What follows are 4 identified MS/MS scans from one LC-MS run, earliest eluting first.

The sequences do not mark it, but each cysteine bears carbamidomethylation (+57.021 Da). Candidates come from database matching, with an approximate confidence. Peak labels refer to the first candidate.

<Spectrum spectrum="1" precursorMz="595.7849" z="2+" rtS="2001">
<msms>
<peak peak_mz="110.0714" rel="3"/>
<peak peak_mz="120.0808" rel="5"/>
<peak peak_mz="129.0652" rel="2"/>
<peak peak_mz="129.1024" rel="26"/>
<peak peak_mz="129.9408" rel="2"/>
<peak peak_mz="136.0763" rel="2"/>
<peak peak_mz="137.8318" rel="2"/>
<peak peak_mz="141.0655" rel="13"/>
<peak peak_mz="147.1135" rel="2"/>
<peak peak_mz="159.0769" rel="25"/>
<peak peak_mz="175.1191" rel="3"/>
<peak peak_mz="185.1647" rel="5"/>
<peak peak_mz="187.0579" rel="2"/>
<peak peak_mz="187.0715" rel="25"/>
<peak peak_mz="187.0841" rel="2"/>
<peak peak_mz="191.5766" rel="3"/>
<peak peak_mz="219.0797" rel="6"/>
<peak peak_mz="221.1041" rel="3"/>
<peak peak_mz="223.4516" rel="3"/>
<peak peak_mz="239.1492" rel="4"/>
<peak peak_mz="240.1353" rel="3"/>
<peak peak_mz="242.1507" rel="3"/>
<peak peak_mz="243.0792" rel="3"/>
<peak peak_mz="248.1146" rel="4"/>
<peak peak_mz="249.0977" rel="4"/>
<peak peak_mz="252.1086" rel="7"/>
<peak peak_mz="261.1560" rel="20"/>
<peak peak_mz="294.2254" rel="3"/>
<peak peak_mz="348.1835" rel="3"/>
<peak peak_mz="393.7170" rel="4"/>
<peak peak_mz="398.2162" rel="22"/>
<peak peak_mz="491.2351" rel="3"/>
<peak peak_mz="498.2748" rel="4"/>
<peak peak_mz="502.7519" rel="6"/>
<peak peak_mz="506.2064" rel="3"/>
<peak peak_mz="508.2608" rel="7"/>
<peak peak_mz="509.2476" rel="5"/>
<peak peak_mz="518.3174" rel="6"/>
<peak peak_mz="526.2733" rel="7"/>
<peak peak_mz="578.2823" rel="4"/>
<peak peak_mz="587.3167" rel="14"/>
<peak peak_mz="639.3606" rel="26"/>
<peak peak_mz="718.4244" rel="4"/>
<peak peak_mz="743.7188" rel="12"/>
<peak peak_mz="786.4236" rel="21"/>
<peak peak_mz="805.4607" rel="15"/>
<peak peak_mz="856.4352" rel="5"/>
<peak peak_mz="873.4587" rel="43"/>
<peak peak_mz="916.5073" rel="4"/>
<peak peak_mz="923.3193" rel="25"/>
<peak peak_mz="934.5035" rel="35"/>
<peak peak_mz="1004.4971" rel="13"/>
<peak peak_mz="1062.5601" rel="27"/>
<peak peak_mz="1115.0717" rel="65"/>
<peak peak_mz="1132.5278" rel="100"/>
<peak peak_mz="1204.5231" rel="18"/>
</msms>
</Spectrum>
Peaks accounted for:
147.1135 → y1 +K
261.1560 → y2 +N
398.2162 → y3 +H
526.2733 → y4 +Q
639.3606 → y5 +L
786.4236 → y6 +F
393.7170 → y6(2+)
873.4587 → y7 +S
1004.4971 → y8 +M
502.7519 → y8(2+)
187.0715 → b2 +GE
129.1024 → y1-H2O
508.2608 → y4-H2O
509.2476 → y4-NH3
856.4352 → y7-NH3
159.0769 → a2
110.0714 → imm. H
120.0808 → imm. F
Suggested sequence: GEMSFLQHNK 0.99
Backbone bonds with an ion: 8 of 9
Order not fixed by the main ion series: G1-E2

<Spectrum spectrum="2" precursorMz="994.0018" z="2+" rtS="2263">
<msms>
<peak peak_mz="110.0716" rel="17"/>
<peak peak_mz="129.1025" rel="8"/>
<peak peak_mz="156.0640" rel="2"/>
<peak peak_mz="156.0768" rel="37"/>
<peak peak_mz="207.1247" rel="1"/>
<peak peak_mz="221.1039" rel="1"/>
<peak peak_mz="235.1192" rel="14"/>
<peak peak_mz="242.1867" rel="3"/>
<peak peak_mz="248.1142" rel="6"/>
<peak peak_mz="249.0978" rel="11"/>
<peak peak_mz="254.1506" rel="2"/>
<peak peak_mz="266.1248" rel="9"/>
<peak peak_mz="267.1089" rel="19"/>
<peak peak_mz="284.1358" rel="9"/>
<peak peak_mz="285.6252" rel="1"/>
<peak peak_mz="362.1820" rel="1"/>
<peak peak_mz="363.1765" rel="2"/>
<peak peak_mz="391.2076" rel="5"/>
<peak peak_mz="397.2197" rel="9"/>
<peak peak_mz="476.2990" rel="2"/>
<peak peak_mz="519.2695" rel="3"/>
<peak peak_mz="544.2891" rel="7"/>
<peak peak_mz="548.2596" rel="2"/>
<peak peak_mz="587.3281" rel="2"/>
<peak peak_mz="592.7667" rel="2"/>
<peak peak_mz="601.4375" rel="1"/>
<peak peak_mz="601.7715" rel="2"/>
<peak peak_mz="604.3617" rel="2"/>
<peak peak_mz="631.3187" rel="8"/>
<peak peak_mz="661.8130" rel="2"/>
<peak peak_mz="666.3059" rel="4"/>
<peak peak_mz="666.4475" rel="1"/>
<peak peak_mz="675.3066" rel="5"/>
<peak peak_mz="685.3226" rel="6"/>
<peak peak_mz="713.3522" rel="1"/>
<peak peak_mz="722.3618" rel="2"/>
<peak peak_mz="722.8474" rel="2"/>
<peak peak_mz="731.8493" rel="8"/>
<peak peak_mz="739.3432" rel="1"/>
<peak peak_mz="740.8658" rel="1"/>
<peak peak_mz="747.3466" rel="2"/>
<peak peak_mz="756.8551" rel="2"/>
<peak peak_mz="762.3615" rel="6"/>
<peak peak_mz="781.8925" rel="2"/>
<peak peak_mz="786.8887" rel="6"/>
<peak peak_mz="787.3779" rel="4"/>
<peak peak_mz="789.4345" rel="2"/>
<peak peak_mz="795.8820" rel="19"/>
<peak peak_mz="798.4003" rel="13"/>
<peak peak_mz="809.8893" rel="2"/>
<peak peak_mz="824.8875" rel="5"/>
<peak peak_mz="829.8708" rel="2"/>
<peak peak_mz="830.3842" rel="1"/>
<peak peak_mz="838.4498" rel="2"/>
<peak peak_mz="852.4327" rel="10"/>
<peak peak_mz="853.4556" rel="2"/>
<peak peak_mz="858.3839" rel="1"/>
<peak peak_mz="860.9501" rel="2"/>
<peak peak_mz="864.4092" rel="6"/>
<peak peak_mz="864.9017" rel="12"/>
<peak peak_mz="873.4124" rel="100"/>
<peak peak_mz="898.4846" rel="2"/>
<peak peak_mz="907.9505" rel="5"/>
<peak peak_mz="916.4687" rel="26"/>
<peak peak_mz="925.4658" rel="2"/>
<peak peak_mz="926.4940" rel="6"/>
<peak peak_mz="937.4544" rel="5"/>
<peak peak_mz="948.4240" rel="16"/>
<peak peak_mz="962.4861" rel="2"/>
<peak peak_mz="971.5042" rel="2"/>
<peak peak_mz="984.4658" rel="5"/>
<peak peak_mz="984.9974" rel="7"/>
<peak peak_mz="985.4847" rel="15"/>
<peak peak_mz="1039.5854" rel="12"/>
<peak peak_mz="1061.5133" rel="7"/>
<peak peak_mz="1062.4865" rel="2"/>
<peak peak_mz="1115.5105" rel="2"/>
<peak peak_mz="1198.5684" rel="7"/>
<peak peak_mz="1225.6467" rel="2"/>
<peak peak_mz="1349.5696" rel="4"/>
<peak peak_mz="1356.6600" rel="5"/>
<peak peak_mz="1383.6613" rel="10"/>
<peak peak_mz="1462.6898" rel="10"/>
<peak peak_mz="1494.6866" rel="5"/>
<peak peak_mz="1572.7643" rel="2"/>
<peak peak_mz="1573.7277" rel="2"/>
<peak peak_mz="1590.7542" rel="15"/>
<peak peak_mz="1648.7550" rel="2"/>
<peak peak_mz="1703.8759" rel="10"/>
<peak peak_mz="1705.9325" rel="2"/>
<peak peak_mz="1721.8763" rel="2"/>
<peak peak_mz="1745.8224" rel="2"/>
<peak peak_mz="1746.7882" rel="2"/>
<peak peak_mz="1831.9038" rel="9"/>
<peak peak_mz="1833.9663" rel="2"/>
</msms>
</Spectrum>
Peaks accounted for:
156.0768 → y1 +H
284.1358 → y2 +Q
397.2197 → y3 +L
544.2891 → y4 +F
631.3187 → y5 +S
762.3615 → y6 +M
948.4240 → y8 +GE
1061.5133 → y9 +I
1198.5684 → y10 +H
1383.6613 → y12 +GQ
1648.7550 → y14 +HQ
824.8875 → y14(2+)
1745.8224 → y15 +P
873.4124 → y15(2+)
937.4544 → y16(2+) +K
242.1867 → b2 +IK
476.2990 → b4 +PH
604.3617 → b5 +Q
789.4345 → b7 +GQ
926.4940 → b8 +H
1039.5854 → b9 +I
1225.6467 → b11 +GE
722.3618 → b13(2+) +MS
1703.8759 → b15 +FL
852.4327 → b15(2+)
1831.9038 → b16 +Q
916.4687 → b16(2+)
266.1248 → y2-H2O
267.1089 → y2-NH3
1494.6866 → y13-NH3
747.3466 → y13-H2O(2+)
864.4092 → y15-H2O(2+)
864.9017 → y15-NH3(2+)
587.3281 → b5-NH3
713.3522 → b13-H2O(2+)
1572.7643 → b14-H2O
786.8887 → b14-H2O(2+)
787.3779 → b14-NH3(2+)
907.9505 → b16-NH3(2+)
984.9974 → precursor-H2O(2+)
985.4847 → precursor-NH3(2+)
207.1247 → int PH-CO
235.1192 → int PH
363.1765 → int PHQ
548.2596 → int PHQGQ
110.0716 → imm. H
Suggested sequence: IKPHQGQHIGEMSFLQH 0.99
Backbone bonds with an ion: 14 of 16
Order not fixed by the main ion series: G6-Q7, G10-E11

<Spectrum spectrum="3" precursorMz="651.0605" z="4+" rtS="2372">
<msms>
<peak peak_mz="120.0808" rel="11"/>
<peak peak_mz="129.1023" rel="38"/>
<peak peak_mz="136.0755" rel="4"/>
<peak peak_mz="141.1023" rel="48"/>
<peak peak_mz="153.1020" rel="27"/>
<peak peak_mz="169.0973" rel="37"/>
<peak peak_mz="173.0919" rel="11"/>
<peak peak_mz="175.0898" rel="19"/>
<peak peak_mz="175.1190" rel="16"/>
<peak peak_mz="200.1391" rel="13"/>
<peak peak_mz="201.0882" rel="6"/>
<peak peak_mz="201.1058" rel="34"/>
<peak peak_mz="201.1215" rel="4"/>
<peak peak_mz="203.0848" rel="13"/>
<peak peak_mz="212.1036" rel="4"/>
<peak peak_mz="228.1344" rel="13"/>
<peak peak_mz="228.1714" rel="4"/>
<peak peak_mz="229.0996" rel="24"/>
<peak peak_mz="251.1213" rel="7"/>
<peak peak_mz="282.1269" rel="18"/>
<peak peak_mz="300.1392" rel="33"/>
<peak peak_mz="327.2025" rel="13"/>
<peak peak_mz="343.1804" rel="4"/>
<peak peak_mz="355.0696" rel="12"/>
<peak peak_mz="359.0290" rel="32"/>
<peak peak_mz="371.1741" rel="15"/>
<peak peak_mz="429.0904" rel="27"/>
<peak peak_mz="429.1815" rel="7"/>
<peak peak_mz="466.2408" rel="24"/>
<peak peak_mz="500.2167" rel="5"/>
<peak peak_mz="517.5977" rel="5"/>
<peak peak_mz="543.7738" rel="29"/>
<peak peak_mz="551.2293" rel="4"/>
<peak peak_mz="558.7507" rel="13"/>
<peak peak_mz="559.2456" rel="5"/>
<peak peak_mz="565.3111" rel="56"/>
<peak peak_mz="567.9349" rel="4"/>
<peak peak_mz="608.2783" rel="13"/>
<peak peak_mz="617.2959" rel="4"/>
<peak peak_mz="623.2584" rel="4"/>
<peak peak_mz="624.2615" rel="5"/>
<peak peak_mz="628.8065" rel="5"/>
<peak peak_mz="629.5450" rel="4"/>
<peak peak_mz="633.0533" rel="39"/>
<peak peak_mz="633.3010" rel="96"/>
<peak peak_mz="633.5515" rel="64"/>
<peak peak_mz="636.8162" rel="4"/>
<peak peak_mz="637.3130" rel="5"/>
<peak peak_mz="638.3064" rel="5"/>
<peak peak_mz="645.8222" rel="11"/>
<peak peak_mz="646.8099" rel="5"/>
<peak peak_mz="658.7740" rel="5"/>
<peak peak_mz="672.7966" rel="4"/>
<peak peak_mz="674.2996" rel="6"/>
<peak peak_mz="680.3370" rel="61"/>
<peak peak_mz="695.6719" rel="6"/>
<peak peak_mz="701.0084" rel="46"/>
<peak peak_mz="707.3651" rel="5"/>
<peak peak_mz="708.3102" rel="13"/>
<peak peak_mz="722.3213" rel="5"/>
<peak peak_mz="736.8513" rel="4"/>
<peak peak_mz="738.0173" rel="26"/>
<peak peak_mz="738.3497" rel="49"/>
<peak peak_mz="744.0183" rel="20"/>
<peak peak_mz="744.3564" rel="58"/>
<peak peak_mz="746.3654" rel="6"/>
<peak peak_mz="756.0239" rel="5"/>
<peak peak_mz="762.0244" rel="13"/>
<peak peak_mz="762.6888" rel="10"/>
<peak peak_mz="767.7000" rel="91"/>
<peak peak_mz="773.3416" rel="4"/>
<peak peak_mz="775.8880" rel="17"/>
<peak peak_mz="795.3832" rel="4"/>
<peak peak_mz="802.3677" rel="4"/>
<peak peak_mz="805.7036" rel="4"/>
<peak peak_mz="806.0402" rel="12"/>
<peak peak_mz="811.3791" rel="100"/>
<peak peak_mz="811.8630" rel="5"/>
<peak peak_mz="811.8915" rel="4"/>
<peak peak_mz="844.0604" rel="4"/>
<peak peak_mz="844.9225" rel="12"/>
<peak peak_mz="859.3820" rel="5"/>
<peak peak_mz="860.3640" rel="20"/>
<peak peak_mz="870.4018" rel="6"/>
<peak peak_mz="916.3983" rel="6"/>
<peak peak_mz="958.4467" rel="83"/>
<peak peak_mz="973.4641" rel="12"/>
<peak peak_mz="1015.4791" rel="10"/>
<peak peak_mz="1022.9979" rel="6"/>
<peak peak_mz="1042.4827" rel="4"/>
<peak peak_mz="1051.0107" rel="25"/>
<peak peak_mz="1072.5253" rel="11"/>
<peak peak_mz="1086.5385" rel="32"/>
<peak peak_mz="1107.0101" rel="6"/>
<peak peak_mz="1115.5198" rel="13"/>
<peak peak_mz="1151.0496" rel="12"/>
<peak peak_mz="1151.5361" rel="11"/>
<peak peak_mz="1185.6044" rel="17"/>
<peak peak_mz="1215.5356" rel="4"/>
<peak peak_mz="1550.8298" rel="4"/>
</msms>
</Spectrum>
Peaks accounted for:
175.1190 → y1 +R
466.2408 → y3 +YQ
565.3111 → y4 +V
680.3370 → y5 +D
811.3791 → y6 +M
958.4467 → y7 +F
1086.5385 → y8 +K
543.7738 → y8(2+)
1185.6044 → y9 +V
707.3651 → y11(2+) +EV
775.8880 → y12(2+) +H
517.5977 → y12(3+)
1051.0107 → y18(2+)
701.0084 → y18(3+)
1115.5198 → y19(2+) +E
744.0183 → y19(3+)
1151.0496 → y20(2+) +A
767.7000 → y20(3+)
633.0533 → y22(4+) +PM
169.0973 → b2 +AP
300.1392 → b3 +M
371.1741 → b4 +A
500.2167 → b5 +E
658.7740 → b13(2+)
708.3102 → b14(2+) +V
1042.4827 → y18-NH3(2+)
1107.0101 → y19-NH3(2+)
282.1269 → b3-H2O
141.1023 → a2
343.1804 → a4
173.0919 → int AE-CO
175.0898 → int MA-CO
201.0882 → int AE
201.1058 → int PM-CO
203.0848 → int MA
228.1714 → int VK
229.0996 → int PM
429.1815 → int PMAE
120.0808 → imm. F
136.0755 → imm. Y
633.3010 → y22(4+) iso1
633.5515 → y22(4+) iso2
744.3564 → y19(3+) iso1
Suggested sequence: APMAEGGGQNHHEVVKFMDVYQR via the M+1 peak 0.90
Backbone bonds with an ion: 16 of 22
Order not fixed by the main ion series: G6-H11, Y21-Q22

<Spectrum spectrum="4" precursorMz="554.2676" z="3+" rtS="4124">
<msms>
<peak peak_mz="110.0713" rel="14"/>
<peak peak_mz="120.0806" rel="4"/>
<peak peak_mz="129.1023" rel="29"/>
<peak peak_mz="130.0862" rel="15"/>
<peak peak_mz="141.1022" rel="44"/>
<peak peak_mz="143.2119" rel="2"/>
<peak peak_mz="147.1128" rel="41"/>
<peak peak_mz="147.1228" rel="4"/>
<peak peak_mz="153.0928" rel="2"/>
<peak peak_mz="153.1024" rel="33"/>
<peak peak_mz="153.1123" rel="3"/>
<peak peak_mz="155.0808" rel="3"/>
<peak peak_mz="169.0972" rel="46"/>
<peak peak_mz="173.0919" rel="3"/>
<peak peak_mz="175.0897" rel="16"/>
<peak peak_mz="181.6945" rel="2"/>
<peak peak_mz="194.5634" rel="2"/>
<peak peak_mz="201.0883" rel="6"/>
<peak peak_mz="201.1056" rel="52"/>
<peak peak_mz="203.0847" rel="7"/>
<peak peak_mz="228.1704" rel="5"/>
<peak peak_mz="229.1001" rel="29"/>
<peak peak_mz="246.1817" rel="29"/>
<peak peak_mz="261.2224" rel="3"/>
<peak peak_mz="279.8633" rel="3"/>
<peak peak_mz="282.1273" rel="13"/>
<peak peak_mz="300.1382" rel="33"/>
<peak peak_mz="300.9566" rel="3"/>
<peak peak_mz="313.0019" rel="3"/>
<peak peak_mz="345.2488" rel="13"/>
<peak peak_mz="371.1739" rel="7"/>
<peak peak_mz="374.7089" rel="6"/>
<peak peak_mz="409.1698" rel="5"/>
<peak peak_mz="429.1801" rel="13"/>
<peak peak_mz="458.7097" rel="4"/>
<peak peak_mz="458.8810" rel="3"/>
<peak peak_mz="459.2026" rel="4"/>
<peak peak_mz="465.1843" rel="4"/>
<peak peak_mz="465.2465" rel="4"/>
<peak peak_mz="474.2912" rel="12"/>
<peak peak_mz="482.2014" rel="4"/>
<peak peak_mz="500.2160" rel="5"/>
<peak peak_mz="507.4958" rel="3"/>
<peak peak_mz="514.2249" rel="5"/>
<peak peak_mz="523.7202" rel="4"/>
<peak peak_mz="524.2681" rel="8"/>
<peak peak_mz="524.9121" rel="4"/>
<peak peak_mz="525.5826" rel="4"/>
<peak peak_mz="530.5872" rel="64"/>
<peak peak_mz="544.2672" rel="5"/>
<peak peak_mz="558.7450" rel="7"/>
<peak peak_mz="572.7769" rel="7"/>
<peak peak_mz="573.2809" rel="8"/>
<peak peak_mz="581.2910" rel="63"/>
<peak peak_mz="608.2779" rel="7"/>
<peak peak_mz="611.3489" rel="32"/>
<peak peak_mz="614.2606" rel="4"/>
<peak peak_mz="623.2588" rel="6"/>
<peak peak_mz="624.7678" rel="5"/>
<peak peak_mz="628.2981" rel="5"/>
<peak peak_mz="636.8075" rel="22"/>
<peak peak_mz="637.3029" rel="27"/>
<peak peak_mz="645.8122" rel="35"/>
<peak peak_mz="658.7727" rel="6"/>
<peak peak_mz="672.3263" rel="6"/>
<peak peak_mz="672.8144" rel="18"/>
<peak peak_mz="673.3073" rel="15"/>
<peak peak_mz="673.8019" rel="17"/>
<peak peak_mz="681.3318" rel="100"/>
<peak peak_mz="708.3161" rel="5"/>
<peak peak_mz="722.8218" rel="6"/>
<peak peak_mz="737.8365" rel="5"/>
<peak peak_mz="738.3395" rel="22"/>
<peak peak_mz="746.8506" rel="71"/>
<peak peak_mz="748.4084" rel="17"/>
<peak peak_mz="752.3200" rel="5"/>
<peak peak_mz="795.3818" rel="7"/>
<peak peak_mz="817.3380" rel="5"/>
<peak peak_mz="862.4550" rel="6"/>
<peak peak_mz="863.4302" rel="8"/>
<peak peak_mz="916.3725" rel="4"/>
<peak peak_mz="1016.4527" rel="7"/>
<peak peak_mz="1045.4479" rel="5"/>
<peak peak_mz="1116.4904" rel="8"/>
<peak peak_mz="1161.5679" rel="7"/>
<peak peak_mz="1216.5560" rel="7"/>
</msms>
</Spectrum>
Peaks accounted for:
147.1128 → y1 +K
246.1817 → y2 +V
345.2488 → y3 +V
474.2912 → y4 +E
611.3489 → y5 +H
748.4084 → y6 +H
374.7089 → y6(2+)
862.4550 → y7 +N
524.2681 → y9(2+) +GQ
1161.5679 → y11 +GG
581.2910 → y11(2+)
645.8122 → y12(2+) +E
681.3318 → y13(2+) +A
746.8506 → y14(2+) +M
795.3818 → y15(2+) +P
530.5872 → y15(3+)
169.0972 → b2 +AP
300.1382 → b3 +M
371.1739 → b4 +A
500.2160 → b5 +E
614.2606 → b7 +GG
658.7727 → b13(2+)
708.3161 → b14(2+) +V
129.1023 → y1-H2O
130.0862 → y1-NH3
228.1704 → y2-H2O
544.2672 → y10-NH3(2+)
572.7769 → y11-NH3(2+)
636.8075 → y12-H2O(2+)
637.3029 → y12-NH3(2+)
672.3263 → y13-H2O(2+)
672.8144 → y13-NH3(2+)
738.3395 → y14-NH3(2+)
282.1273 → b3-H2O
482.2014 → b5-H2O
141.1022 → a2
173.0919 → int AE-CO
175.0897 → int MA-CO
201.0883 → int AE
201.1056 → int PM-CO
203.0847 → int MA
229.1001 → int PM
429.1801 → int PMAE
465.2465 → int HEVV
110.0713 → imm. H
573.2809 → y11-NH3(2+) iso1
Suggested sequence: APMAEGGGQNHHEVVK 0.99
Backbone bonds with an ion: 13 of 15
Order not fixed by the main ion series: G8-Q9

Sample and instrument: The sample originates from Homo sapiens. Dissociation method: HCD.